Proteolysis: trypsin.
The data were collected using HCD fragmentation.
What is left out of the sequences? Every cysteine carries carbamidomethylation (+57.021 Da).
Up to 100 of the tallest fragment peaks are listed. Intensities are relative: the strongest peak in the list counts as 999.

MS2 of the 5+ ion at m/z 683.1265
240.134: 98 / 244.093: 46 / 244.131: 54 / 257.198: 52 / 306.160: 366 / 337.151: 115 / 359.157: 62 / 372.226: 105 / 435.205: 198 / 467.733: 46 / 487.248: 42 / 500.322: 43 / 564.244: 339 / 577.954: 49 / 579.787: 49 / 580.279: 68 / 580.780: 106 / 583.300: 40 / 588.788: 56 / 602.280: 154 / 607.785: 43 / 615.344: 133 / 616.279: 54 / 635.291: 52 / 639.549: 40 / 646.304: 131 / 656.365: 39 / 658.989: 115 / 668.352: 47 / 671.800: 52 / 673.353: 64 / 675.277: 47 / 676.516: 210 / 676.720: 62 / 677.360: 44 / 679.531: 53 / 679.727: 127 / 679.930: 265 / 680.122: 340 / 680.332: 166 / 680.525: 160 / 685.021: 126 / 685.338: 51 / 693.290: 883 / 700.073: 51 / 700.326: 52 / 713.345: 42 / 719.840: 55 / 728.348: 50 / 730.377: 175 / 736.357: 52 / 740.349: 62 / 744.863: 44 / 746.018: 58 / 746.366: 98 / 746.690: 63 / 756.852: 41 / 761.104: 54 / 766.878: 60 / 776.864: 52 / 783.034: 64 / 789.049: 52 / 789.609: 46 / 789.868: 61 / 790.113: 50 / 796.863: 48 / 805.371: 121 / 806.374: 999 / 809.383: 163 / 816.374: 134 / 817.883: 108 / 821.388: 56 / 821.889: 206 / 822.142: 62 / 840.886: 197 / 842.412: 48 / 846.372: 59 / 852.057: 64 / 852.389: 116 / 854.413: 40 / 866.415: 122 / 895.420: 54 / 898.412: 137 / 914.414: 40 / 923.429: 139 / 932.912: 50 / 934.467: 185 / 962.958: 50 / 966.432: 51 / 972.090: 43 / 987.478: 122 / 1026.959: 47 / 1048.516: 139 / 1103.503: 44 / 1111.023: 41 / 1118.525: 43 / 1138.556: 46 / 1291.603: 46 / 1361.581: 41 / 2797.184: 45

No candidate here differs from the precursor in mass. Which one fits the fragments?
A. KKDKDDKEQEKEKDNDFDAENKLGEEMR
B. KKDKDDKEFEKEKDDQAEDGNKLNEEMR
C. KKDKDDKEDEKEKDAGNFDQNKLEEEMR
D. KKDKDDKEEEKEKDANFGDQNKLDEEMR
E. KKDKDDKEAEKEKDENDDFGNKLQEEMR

(C)
b and y ions with a match: 17 for A, 11 for B, 31 for C, 10 for D and 10 for E.

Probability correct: 99%
Fragment matches:
244.09: int DQ
244.13: b6 3+
257.20: b2
306.16: y2
359.16: int DKD
372.23: b3
435.21: y3
467.73: y7 2+
500.32: b4
564.24: y4
577.95: b14 3+
579.79: y9-H2O 2+
580.28: y9-NH3 2+
588.79: y9 2+
607.79: b10-NH3 2+
615.34: b5
646.30: y10 2+
675.28: y5-H2O
679.53: prec-H2O 5+
679.73: prec-NH3 5+
679.93: prec-NH3 5+ isotope
680.33: b11 2+
693.29: y5
713.35: b6-NH3
719.84: y11 2+
730.38: b6
736.36: b12-NH3 2+
744.86: b12 2+
746.02: b19 3+
776.86: y12 2+
796.86: y13-NH3 2+
805.37: y13 2+
806.37: y6
840.89: y14 2+
852.06: y21 3+
852.39: y21 3+ isotope
866.42: b14 2+
898.41: y15 2+
934.47: y7
987.48: b17 2+
1026.96: y17 2+
1048.52: y8
1118.53: b19 2+
1291.60: y10